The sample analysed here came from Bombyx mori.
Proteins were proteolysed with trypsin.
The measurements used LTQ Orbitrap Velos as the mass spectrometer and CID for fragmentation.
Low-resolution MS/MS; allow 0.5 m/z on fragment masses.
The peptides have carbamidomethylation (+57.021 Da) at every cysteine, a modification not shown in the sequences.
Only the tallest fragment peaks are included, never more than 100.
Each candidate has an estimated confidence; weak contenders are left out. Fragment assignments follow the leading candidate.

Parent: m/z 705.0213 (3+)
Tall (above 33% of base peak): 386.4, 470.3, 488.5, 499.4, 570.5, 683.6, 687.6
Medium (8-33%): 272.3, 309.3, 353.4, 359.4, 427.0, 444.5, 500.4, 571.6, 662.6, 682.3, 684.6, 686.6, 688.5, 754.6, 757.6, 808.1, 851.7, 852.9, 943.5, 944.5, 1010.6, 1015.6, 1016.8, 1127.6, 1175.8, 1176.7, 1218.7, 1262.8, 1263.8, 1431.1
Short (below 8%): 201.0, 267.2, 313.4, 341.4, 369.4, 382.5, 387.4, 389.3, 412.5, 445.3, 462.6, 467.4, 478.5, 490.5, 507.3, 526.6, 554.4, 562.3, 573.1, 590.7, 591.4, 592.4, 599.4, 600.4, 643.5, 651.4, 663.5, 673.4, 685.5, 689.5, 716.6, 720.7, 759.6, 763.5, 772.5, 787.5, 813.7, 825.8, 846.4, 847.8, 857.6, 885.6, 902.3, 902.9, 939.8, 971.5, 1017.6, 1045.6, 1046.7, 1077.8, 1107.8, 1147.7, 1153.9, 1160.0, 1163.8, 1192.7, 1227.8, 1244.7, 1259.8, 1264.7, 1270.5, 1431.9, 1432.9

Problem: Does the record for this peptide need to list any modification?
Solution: No modification to report.

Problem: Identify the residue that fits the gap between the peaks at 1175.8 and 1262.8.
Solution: For a gap of 87.0, the match is serine (S), with residue mass 87.0.

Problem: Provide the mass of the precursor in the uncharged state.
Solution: 2112.042 Da; that is (m/z − 1.00728) times 3.

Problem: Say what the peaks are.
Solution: y(2) +PR (272.3), y(3) +N (386.4), y(4) +I (499.4), y(5) +A (570.5), y(6) +I (683.6), y(7) +A (754.6), y(8) +P (851.7), y(9)^2 +S (470.3), y(15)^2 (813.7), b(5) (488.5), b(8) +PSD (787.5), b(10) +DL (1015.6), b(11) +C (1175.8), b(12) +S (1262.8), b(15)^2 +PAI (772.5), b(16)^2 +A (808.1), b(12)-H2O (1244.7), a(4) (359.4), y(4) M+1 (500.4), y(5) M+1 (571.6), y(6) M+1 (684.6), b(10) M+1 (1016.8), b(11) M+1 (1176.7), b(12) M+1 (1263.8)

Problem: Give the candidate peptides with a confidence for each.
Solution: VGMVTPSDDLCSPAIAINPR, 99%

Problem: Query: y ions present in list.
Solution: y2, y3, y4, y5, y6, y7, y8, y9 and y15.